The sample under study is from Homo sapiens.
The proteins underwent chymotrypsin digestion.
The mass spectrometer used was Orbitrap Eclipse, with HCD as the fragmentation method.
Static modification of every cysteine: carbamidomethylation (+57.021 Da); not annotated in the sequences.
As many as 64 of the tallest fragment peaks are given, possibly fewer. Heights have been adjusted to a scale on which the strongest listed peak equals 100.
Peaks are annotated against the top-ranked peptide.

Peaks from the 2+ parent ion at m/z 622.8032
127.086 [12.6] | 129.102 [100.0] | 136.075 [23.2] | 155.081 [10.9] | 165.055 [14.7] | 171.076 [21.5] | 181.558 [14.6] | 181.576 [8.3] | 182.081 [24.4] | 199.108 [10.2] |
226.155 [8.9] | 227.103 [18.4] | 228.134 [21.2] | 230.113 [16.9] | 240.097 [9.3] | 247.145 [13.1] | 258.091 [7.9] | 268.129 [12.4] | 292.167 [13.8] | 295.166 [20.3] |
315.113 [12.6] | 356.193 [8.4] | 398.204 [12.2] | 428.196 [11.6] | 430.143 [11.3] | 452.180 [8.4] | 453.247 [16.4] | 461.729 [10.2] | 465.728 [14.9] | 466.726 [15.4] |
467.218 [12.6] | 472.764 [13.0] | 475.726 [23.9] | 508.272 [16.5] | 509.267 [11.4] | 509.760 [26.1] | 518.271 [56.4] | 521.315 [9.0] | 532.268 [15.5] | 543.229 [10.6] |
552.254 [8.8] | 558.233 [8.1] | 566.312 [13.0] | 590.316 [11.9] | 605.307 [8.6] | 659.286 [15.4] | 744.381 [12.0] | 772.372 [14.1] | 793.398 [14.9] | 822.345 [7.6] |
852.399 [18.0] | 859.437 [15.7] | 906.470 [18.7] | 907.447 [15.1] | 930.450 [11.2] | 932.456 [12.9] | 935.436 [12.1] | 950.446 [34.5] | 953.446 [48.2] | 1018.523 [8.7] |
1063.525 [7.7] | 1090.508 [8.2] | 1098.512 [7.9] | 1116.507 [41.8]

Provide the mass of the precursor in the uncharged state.
1243.592 Da. Working: subtract the proton mass 1.00728 from the m/z, then multiply by 2.

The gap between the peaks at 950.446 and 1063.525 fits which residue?
Gap of 113.079 observed, consistent with residue mass 113.084 for leucine or isoleucine (L/I).

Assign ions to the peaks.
{"182.081": "y1", "295.166": "y2", "552.254": "y4", "852.399": "y7", "953.446": "y8", "1116.507": "y9", "292.167": "b2", "521.315": "b4", "950.446": "b8", "475.726": "b8 2+", "1063.525": "b9", "532.268": "b9 2+", "935.436": "y8-H2O", "466.726": "b8-H2O 2+", "467.218": "b8-NH3 2+", "315.113": "internal-GPC", "398.204": "internal-KDGP", "428.196": "internal-GPCI", "430.143": "internal-DGPC", "136.075": "imm. Y"}

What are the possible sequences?
1) KYTKDGPCIY (confident, 99%)

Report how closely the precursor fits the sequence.
With a calculated m/z of 622.8026, the error comes to +0.9 ppm.

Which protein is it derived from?
ATP-binding cassette sub-family F member 2 (ABCF2, Q9UG63), residues 404 to 413.

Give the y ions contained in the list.
y1, y2, y4, y7, y8 and y9.

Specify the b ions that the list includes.
b2, b4, b8 and b9.